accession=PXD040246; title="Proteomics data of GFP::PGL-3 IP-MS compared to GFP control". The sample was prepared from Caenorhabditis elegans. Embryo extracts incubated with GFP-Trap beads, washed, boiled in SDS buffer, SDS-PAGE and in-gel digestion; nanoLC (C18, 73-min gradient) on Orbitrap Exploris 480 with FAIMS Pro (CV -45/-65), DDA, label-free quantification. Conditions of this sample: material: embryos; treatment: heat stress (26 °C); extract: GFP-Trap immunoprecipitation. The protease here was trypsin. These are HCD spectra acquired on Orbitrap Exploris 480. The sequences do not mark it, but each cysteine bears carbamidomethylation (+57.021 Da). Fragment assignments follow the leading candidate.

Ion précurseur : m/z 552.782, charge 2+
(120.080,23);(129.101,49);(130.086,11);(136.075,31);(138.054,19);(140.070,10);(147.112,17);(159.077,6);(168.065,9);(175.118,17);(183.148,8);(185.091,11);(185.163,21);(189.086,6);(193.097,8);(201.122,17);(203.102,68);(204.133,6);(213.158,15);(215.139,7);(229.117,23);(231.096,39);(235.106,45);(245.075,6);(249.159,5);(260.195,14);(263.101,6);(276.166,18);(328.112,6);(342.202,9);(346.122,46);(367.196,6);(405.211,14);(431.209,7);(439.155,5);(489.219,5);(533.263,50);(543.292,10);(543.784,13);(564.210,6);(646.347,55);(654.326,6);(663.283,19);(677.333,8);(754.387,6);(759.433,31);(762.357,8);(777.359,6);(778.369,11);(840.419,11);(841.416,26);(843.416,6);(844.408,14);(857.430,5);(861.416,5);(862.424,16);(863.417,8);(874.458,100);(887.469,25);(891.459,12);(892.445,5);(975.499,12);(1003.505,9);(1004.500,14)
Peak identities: 175.118 y1 | 276.166 y2 | 405.211 y3 | 533.263 y4 | 646.347 y5 | 759.433 y6 | 874.458 y7 | 1003.505 y8 | 231.096 b2 | 346.122 b3 | 857.430 y7-NH3 | 328.112 b3-H2O | 203.102 a2 | 201.122 internal-DL-CO | 229.117 internal-DL | 245.075 internal-ED | 342.202 internal-DLL
Proposed peptides: {"TEDLLQETR": "99%"}
Mods: none | Formula: C45H77N13O19 | Monoisotopic mass: 1103.5459 Da | Explained intensity: 46% | Bonds covered: 8 of 8 | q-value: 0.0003 | Taxon: Caenorhabditis elegans | Order not fixed by the main ion series: none